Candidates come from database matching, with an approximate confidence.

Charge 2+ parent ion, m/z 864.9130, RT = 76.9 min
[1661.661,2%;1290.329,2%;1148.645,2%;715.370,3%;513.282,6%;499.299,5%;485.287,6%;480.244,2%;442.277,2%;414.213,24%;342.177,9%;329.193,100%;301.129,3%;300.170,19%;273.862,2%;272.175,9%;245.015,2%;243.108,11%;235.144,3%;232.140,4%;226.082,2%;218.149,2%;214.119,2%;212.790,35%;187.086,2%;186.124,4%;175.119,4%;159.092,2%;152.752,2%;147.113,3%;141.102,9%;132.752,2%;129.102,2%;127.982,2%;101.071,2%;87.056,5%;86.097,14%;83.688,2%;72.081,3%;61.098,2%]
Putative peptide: IWNVQDEESEGIPGR
How sure: 0.99
Modified residues: none | Mass error: -0.0 ppm | Protein: Periodic tryptophan protein 1 (CNAG_04694, J9VY31) | Location: 478-492 | Taxon: Cryptococcus neoformans | Measured neutral mass: 1727.811 Da
Fragment annotation: {"imm V": 72.081, "imm L/I": 86.097, "imm N": 87.056, "imm Q": 101.071, "imm W": 159.092, "y1": 175.119, "internal NV-CO": 186.124, "internal NV": 214.119, "y2": 232.140, "a2": 272.175, "b2": 300.170, "internal WN": 301.129, "y3": 329.193, "internal NVQ": 342.177, "b3": 414.213, "y4": 442.277, "a4": 485.287, "y5": 499.299, "b4": 513.282, "y7": 715.370}

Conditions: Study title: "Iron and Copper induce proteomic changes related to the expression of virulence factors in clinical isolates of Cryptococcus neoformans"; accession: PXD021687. Source organism: Cryptococcus neoformans VNI. Sample conditions: strain: clinical isolate 2807 (VNI); material: cytoplasmic protein extract of yeast cells; medium: minimal medium. The digest was prepared with trypsin. The experiment used Q Exactive HF as its mass spectrometer.